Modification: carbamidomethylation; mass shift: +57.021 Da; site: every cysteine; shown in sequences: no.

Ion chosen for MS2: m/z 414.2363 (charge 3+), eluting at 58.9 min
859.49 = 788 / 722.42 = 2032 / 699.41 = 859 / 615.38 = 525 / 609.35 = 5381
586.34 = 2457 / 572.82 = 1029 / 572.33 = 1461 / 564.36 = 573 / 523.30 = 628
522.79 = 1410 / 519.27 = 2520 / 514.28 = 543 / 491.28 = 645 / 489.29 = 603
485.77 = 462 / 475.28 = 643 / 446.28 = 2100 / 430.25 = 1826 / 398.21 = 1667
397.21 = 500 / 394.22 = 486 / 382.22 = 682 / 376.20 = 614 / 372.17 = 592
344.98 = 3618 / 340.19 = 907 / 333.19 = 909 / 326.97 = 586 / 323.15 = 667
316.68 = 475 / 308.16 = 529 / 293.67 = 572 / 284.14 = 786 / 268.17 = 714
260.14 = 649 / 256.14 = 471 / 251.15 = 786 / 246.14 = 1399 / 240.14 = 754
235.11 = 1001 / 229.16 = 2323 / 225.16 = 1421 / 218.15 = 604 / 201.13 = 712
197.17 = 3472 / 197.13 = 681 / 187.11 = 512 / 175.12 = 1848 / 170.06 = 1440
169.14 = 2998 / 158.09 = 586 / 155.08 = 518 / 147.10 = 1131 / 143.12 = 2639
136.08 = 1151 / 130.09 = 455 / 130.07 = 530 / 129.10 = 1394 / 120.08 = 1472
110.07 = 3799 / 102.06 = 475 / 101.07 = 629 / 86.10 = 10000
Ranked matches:
1. PVGQHIYLSAR, 99%
Calculated monoisotopic mass: 1239.6724 Da | Error: +11.8 ppm | Matched intensity: 53% | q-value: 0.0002 | From protein: NADH-cytochrome b5 reductase 3 (CYB5R3, P00387) | Protein's organism: Homo sapiens | Measured neutral mass: 1239.687 Da | Peptide ends: one end was not made by the enzyme | Residues whose order the peaks leave open: G3-Q4, S9-A10
Fragment assignments:
| m/z | ion |
|---|---|
| 175.12 | y1 |
| 333.19 | y3 |
| 446.28 | y4 |
| 609.35 | y5 |
| 722.42 | y6 |
| 859.49 | y7 |
| 430.25 | y7++ |
| 522.79 | y9++ |
| 572.33 | y10++ |
| 197.13 | b2 |
| 382.22 | b4 |
| 519.27 | b5 |
| 260.14 | b5++ |
| 316.68 | b6++ |
| 398.21 | b7++ |
| 158.09 | y1-NH3 |
| 514.28 | y9-NH3++ |
| 169.14 | a2 |
| 201.13 | int. LS |
| 251.15 | int. HI |
| 323.15 | int. GQH |
| 86.10 | immonium L/I |
| 101.07 | immonium Q |
| 110.07 | immonium H |
| 136.08 | immonium Y |

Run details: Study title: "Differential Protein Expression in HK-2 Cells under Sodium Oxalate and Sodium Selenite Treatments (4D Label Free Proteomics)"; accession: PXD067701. Sample: Homo sapiens. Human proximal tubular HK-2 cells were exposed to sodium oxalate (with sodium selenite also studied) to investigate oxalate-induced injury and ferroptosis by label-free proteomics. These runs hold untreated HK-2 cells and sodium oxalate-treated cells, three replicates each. Experimental condition: strain: HK-2; material: cells. Proteins were digested with trypsin. How were the spectra acquired? On Q Exactive, using HCD.